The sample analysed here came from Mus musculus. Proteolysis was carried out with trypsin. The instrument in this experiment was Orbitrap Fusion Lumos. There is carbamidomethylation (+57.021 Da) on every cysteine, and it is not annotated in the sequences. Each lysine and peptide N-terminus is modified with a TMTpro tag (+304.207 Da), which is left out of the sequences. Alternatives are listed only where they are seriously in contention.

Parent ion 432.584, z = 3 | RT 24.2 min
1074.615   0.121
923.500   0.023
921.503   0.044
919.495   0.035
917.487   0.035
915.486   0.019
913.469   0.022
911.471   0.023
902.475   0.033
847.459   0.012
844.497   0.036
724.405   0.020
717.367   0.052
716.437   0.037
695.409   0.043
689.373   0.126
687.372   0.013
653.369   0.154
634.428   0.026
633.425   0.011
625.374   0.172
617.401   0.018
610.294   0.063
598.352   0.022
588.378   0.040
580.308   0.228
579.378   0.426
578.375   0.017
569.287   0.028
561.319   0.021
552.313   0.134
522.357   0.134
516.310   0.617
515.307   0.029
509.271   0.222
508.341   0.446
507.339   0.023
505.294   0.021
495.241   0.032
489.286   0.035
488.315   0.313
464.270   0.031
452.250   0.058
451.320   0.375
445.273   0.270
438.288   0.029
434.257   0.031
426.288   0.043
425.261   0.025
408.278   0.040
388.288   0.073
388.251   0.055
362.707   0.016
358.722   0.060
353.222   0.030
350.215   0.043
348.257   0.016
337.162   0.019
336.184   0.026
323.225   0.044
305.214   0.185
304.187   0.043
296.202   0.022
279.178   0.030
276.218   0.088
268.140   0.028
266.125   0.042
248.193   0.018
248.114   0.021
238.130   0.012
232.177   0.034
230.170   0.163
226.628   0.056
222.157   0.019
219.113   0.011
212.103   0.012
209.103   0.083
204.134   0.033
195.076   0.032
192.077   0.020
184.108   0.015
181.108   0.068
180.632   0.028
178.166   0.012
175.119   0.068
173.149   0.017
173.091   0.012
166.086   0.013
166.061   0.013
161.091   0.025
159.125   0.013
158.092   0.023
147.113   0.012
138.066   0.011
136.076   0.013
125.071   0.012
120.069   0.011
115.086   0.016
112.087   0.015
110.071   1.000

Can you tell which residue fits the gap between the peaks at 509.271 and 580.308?
A gap of 71.037 fits alanine (A), residue mass 71.037.

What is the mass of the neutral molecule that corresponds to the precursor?
(m/z − 1.00728) × 3 = 1294.730 Da.

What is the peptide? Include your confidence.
{"M(ox)GAHAGK": "secure"}

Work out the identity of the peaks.
| m/z | ion |
|---|---|
| 110.071 | immonium H |
| 181.108 | internal-AH-CO |
| 209.103 | internal-AH |
| 266.125 | internal-GAH |
| 305.214 | tag ion |
| 337.162 | internal-GAHA |
| 358.722 | y4++ |
| 445.273 | b2-CH4SO |
| 451.320 | y1 |
| 452.250 | b1 |
| 508.341 | y2 |
| 509.271 | b2 |
| 516.310 | b3-CH4SO |
| 552.313 | a3 |
| 579.378 | y3 |
| 580.308 | b3 |
| 653.369 | b4-CH4SO |
| 689.373 | a4 |
| 716.437 | y4 |
| 717.367 | b4 |
| 724.405 | b5-CH4SO |
| 844.497 | y6 |

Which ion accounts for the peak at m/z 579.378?
Peak m/z 579.378 -> y3: the last 3 residues (AGK), charge 1+.